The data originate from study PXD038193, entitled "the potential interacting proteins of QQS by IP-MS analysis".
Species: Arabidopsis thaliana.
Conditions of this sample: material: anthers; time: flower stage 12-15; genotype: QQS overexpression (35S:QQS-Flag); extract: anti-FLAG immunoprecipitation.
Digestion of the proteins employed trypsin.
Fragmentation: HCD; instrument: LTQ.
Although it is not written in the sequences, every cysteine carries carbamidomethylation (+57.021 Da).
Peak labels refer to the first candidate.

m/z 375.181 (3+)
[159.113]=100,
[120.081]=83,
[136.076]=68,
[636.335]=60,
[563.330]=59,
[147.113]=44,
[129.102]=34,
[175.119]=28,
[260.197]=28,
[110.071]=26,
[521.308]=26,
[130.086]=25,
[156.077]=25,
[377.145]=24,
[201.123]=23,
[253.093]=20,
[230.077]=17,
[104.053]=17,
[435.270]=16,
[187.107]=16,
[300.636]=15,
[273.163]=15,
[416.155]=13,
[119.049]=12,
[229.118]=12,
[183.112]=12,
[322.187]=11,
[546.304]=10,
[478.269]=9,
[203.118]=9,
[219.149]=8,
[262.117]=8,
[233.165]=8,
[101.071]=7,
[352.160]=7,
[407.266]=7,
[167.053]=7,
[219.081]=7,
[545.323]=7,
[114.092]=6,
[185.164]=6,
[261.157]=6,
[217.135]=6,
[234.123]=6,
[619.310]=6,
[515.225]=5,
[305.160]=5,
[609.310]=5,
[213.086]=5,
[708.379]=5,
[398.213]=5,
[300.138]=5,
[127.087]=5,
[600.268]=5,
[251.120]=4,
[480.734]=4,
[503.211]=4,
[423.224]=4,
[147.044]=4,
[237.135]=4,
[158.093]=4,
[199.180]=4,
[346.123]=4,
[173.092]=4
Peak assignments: Imm-Y at 136.076, y1 at 147.113, y1-H2O at 129.102, y2 at 260.197, Imm-H at 110.071, y1-NH3 at 130.086, Imm-M at 104.053, b3 at 416.155, y4 at 478.269, int. DHV at 352.160, b4 at 515.225, y5^2 at 305.160, y5 at 609.310, y6 at 708.379, y8^2 at 480.734, y7^2 at 423.224
Peptide candidates:
1. YDHVMSMIK - 0.99
Molecular formula: C49H78N12O14S2
Monoisotopic mass: 1122.5202 Da
Explained intensity: 29%
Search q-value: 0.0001
Measured neutral mass: 1122.521 Da
Stretches of unproven order: S6-M7